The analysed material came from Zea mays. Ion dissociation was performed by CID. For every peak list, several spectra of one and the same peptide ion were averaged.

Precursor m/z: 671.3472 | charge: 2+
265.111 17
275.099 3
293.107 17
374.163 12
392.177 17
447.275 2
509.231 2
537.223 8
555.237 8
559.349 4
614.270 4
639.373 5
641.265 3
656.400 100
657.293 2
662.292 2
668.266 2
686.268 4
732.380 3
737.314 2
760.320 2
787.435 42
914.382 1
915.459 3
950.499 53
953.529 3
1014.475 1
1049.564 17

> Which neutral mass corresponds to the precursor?
Using (m/z − 1.00728) × 2, the mass is 1340.680 Da.

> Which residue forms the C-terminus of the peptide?
The residue is arginine (R).

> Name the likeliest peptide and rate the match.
{"EYVYMPLLGTR": "99%"}

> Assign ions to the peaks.
559.349 (y(5)); 656.400 (y(6)); 787.435 (y(7)); 950.499 (y(8)); 1049.564 (y(9)); 293.107 (b(2)); 392.177 (b(3)); 555.237 (b(4)); 686.268 (b(5)); 639.373 (y(6)-NH3); 275.099 (b(2)-H2O); 374.163 (b(3)-H2O); 537.223 (b(4)-H2O); 668.266 (b(5)-H2O); 265.111 (a(2))

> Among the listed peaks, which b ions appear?
b2, b3, b4 and b5.

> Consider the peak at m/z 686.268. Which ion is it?
That's b(5) at m/z 686.268, in other words the first 5 residues (EYVYM), charge 1+.

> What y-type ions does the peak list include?
y5, y6, y7, y8 and y9.

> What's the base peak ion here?
The peak at m/z 656.400 belongs to y(6), i.e. the last 6 residues (PLLGTR), charge 1+.